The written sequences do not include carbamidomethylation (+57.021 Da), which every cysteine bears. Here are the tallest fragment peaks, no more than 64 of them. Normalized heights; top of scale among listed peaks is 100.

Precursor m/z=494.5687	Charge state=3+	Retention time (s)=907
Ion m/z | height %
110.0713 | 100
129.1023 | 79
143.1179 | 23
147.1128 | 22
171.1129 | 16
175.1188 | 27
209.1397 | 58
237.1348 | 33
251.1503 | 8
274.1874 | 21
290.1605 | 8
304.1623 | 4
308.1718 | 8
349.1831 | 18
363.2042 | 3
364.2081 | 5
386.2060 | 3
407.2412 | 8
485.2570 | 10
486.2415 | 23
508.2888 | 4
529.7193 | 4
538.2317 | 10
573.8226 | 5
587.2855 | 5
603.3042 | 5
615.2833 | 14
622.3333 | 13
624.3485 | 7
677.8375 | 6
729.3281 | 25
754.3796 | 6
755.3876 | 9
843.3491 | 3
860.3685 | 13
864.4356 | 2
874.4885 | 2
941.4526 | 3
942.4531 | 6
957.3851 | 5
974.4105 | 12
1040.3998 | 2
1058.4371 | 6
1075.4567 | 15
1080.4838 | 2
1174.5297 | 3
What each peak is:
* 110.07 = imm H
* 143.12 = internal VA-CO
* 171.11 = internal VA
* 175.12 = y1
* 209.14 = a2
* 237.13 = b2
* 290.16 = b3-H2O
* 308.17 = b3
* 349.18 = y3
* 386.21 = internal AVTN
* 407.24 = b4
* 486.24 = y4
* 508.29 = b5
* 529.72 = y9-NH3 2+
* 538.23 = y9 2+
* 615.28 = y5
* 622.33 = b6
* 729.33 = y6
* 843.35 = y7-NH3
* 860.37 = y7
* 957.39 = y8-NH3
* 974.41 = y8
* 1058.44 = y9-NH3
* 1075.46 = y9
* 1174.53 = y10
Best hit: HVAVTNMNEHSSR
Confidence: secure, 99%
Modified residues: none
Formula: C59H96N22O21S
Calculated monoisotopic mass: 1480.6841 Da
Precursor error: +0.1 ppm
Bond coverage: 10 of 12
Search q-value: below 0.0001
Residues the ladder does not order: H1-V2

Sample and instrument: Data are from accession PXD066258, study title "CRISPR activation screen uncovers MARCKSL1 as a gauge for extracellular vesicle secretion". The material is from Homo sapiens. Proteins were subjected to digestion with trypsin. Method used for fragmentation: HCD.